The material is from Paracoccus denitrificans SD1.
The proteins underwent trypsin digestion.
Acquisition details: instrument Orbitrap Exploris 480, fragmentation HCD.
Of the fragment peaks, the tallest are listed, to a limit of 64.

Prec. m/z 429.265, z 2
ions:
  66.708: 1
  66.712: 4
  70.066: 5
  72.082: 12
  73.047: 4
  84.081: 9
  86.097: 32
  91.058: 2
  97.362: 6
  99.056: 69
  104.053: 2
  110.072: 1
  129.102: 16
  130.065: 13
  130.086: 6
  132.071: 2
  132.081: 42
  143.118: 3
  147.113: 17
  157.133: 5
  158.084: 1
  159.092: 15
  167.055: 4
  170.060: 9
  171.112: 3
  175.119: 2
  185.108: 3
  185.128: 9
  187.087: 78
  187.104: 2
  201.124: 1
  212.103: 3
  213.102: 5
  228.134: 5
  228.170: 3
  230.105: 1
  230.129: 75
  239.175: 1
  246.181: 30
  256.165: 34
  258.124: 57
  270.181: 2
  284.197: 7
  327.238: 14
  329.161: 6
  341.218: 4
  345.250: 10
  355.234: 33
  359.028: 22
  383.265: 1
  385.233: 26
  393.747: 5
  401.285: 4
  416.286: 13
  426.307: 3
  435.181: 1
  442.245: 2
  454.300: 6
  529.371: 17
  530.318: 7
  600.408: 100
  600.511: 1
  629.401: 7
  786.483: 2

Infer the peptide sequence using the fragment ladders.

A neutral mass of 856.515 Da follows from the precursor at m/z 429.265 with charge 2+.

y ions, from the C-terminus, starting at water plus a proton (19.018):
y1 147.113: +128.095 = K
y2 246.181: +99.068 = V
y3 345.250: +99.069 = V
y4 416.286: +71.036 = A
y5 529.371: +113.085 = L/I
y6 600.408: +71.037 = A
y7 786.483: +186.075 = W
Mass difference, last y ion to MH+: 71.04 = A

b ladder (N-terminus first), start = proton (1.007):
b2 258.124: +257.117 = a gap that could be A + W, or E + Q
b3 329.161: +71.037 = A
b4 442.245: +113.084 = L/I

So the match is AWALAVVK, and its mass works out to 856.517 Da. Caveat: nothing in these steps tells L from I.

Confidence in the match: 99%
Peak identities:
y1: 147.113
y2: 246.181
y3: 345.250
y4: 416.286
y5: 529.371
y6: 600.408
y7: 786.483
y7²⁺: 393.747
b2: 258.124
b3: 329.161
b4: 442.245
y1-H2O: 129.102
y1-NH3: 130.086
y2-H2O: 228.170
y3-H2O: 327.238
y7-NH3²⁺: 385.233
a2: 230.129
internal-AV-CO: 143.118
internal-AL-CO: 157.133
internal-AV: 171.112
internal-AL: 185.128
internal-ALA: 256.165
internal-AVV: 270.181
internal-LAV: 284.197
internal-ALAV: 355.234
internal-LAVV: 383.265
imm V: 72.082
imm K-NH3: 84.081
imm L/I: 86.097
imm W: 159.092